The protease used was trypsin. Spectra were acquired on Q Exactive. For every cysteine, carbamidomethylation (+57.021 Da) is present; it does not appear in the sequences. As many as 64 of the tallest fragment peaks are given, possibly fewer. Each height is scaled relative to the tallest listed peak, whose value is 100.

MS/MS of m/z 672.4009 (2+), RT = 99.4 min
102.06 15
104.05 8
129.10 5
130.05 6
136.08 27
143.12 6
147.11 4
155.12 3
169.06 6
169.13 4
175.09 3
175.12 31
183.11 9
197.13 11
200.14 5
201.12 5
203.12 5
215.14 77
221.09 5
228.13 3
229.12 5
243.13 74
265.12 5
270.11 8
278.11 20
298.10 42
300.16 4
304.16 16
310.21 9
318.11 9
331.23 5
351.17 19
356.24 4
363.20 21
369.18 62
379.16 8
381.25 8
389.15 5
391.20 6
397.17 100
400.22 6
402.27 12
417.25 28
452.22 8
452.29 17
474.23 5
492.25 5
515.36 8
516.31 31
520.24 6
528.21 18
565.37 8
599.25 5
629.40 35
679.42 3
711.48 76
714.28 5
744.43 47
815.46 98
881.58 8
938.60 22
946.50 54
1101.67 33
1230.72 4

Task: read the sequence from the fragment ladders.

The precursor appears at m/z 672.4009 with charge 2+; its neutral mass is 1342.787 Da.

In the y series, reading runs from the C-terminus and begins at water plus a proton (19.018):
y1 147.11: +128.09 = K
y3 331.23: +184.12 = a gap, perhaps A + L/I
y4 402.27: +71.04 = A
y5 515.36: +113.09 = L/I
y7 711.48: +196.12 = a gap, perhaps P + V
y9 881.58: +170.10 = a gap, perhaps A + V, or G + L/I
y10 938.60: +57.02 = G
y11 1101.67: +163.07 = Y
y12 1230.72: +129.05 = E
How far from the last y ion to MH+? 113.07 = L/I

Reading from the N-terminal end, the b series starts at a proton (1.007):
b2 243.13: +242.12 = a gap, perhaps E + L/I, or K + N
b 520.24: +277.11 = a gap, perhaps N + Y

Across the two ladders, b 520.24 to the complement of y 881.58: 57.02 = G
Across the two ladders, b 520.24 to the complement of y 711.48: 113.08 = L/I

So far the sequence reads LEYGGL[gap 196.12]LA[gap 184.12]K, with masses in place of the unread parts. Mass does not tell L from I, so L stands for either.

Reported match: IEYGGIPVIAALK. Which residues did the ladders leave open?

PV weighs 196.121, for the gap of 196.12.
AL weighs 184.121, for the gap of 184.12.
Peptide mass: 1342.786 Da (calculated).

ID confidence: 99%
Explained peaks: E immonium at 102.06; y(1)-18 at 129.10; Y immonium at 136.08; y(1) at 147.11; a(2) at 215.14; GGI internal at 228.13; b(2) at 243.13; YGG internal at 278.11; IPV internal at 310.21; y(3) at 331.23; y(7)(2+) at 356.24; PVIA internal at 381.25; YGGI internal at 391.20; y(4) at 402.27; PVIAA internal at 452.29; a(5) at 492.25; y(5) at 515.36; b(5) at 520.24; PVIAAL internal at 565.37; y(7) at 711.48; y(9) at 881.58; y(10) at 938.60; y(11) at 1101.67; y(12) at 1230.72